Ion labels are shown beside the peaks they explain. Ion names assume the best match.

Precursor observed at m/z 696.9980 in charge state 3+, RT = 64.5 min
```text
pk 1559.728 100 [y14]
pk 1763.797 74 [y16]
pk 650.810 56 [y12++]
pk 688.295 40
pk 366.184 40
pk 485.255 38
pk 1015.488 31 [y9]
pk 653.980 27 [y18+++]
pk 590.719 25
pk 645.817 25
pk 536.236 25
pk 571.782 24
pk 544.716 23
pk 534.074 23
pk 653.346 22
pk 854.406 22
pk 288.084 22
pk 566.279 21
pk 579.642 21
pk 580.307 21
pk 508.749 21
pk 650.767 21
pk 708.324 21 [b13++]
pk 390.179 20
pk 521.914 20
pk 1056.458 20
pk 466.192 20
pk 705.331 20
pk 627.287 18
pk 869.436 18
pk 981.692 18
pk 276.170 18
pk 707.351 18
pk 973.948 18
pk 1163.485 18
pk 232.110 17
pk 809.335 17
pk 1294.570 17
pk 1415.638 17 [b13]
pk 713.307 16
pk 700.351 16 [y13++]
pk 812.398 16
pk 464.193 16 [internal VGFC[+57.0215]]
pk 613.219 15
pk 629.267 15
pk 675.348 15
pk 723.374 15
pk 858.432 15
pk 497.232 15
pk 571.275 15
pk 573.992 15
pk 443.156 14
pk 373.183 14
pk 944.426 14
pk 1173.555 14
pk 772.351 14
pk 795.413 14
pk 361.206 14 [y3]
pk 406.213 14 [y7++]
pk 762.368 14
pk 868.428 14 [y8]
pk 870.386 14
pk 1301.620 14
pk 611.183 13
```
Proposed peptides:
#1 EPVGFC[+57.0215]VGEVFGHGQQDVK (0.99)
Formula: C92H137N25O29S; Calculated monoisotopic mass: 2087.9735 Da; Share of listed intensity explained: 28%; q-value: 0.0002; Order not fixed by the main ion series: P2-V3, G4-F5, G8-V10, G14-Q16, D17-K19

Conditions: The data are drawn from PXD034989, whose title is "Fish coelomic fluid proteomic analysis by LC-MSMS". Enzyme used for proteolysis: trypsin. Which instrument? timsTOF Pro.